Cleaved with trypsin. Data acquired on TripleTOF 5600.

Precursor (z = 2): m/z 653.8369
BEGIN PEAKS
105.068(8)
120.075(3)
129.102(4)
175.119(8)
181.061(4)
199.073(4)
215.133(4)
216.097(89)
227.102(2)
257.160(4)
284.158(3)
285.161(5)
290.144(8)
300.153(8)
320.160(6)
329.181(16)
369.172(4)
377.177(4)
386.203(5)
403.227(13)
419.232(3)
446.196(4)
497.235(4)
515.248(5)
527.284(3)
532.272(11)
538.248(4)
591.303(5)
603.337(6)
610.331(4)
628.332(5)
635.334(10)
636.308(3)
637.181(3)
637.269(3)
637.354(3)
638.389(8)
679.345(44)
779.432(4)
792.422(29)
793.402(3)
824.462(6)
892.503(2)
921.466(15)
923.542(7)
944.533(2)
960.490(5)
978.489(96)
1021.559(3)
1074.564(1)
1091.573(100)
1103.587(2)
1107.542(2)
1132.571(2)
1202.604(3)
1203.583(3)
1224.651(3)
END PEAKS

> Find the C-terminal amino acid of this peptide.
The residue is arginine (R).

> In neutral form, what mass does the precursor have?
Multiplying (m/z − 1.00728) by 2 gives a neutral mass of 1305.659 Da.

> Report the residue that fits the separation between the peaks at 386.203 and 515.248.
A difference of 129.045 is observed; it matches glutamate (E), residue mass 129.043.

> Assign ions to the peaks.
y1 175.119; y2 290.144; y3 403.227; y4 532.272; y5 679.345; y6 792.422; y7 921.466; y8 978.489; y9 1091.573; y10++ 610.331; b2 216.097; b3 329.181; b4 386.203; b5 515.248; b6 628.332; b10 1132.571; y8-H2O 960.490; y9-NH3 1074.564; y10-NH3 1202.604; b2-NH3 199.073; b4-NH3 369.172; b5-H2O 497.235; int(LGE) 300.153

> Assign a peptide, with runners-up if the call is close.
{"SQLGEIFELDR": "near certain"}